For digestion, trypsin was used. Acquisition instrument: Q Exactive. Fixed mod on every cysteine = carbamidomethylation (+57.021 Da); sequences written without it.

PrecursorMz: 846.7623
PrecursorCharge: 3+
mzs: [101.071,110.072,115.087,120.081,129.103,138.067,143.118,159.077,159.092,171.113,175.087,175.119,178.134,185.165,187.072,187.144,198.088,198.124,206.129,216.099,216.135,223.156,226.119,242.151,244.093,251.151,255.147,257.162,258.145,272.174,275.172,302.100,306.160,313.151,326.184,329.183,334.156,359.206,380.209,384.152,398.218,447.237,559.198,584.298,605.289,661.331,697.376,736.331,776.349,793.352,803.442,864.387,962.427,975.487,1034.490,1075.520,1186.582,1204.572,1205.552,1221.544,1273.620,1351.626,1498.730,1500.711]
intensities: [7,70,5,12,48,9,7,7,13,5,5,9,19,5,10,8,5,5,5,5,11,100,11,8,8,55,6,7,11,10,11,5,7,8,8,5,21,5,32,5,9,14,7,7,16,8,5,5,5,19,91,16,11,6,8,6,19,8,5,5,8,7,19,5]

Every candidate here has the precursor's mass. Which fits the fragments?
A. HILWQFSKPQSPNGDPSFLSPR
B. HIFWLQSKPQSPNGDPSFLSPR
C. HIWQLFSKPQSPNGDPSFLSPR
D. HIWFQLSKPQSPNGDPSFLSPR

Choice B, HIFWLQSKPQSPNGDPSFLSPR.

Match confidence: 0.90
Interpreted peaks: y1 = 175.119 | y2 = 272.174 | y3 = 359.206 | y7 = 803.442 | y9 = 975.487 | y11 = 1186.582 | y12 = 1273.620 | y14 = 1498.730 | b2 = 251.151 | b3 = 398.218 | b4 = 584.298 | b5 = 697.376 | y2-NH3 = 255.147 | b3-H2O = 380.209 | a2 = 223.156 | QS-H2O internal = 198.088 | PQ-CO internal = 198.124 | QS internal = 216.099 | SK internal = 216.135 | PQ internal = 226.119 | LQ internal = 242.151 | FW-CO internal = 306.160 | PQS internal = 313.151 | LQS internal = 329.183 | FW internal = 334.156 | PNGD internal = 384.152 | IFW internal = 447.237 | Imm-Q = 101.071 | Imm-H = 110.072 | Imm-F = 120.081 | Imm-W = 159.092